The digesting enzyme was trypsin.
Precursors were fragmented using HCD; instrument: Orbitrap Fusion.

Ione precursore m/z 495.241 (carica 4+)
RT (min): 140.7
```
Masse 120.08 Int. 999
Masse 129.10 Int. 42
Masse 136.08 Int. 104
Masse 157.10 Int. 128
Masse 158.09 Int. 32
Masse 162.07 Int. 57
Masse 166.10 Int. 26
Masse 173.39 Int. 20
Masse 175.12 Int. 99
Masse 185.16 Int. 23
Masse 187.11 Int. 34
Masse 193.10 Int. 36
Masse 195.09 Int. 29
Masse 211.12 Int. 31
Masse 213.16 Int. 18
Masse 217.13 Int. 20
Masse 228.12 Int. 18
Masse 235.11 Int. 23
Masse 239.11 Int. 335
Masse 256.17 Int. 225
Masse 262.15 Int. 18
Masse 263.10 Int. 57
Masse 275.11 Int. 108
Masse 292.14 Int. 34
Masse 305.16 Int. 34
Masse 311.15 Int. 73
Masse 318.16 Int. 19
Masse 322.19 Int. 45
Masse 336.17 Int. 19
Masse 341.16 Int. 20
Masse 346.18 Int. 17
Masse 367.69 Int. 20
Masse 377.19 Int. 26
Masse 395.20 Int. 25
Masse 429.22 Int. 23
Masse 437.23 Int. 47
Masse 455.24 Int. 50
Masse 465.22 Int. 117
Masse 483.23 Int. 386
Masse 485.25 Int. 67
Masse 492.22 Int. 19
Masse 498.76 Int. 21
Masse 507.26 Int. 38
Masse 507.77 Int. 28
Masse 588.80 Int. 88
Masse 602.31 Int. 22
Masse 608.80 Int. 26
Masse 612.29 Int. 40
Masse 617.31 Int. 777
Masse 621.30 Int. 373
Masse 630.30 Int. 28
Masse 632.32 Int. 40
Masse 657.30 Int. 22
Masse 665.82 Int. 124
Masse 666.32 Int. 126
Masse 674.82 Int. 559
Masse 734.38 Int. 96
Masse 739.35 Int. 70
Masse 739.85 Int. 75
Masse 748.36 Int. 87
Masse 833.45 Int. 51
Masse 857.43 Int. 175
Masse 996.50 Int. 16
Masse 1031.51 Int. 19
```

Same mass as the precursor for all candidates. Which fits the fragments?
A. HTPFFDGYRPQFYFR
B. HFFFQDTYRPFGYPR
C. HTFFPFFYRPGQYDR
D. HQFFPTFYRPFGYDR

A; HTPFFDGYRPQFYFR. Totals of matched b and y ions: 15 for A, 1 for B, 4 for C and 2 for D.

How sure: 99%
Matched peaks: 120.08 is immonium F, 617.31 is y9^2, 674.82 is y10^2, 483.23 is b4, 239.11 is b2, 857.43 is y6, 666.32 is y10-18^2 isotope, 665.82 is y10-18^2, 465.22 is b4-18, 136.08 is immonium Y, 175.12 is y1, 588.80 is y8^2, 748.36 is y11^2, 739.85 is y11-18^2 isotope, 739.35 is y11-18^2, 485.25 is y3, 263.10 is int(FD), 455.24 is a4, 322.19 is y2, 632.32 is y4, 612.29 is b5-18, 507.26 is y7^2, 305.16 is y2-17, 158.09 is y1-17, 211.12 is a2, 630.30 is b5, 608.80 is y9-17^2, 377.19 is int(GYR), 429.22 is y6^2, 235.11 is int(FD-28), 602.31 is a5, 498.76 is y7-17^2, 492.22 is int(DGYR), 336.17 is b3, 318.16 is b3-18, 346.18 is int(TPF), 996.50 is y7-17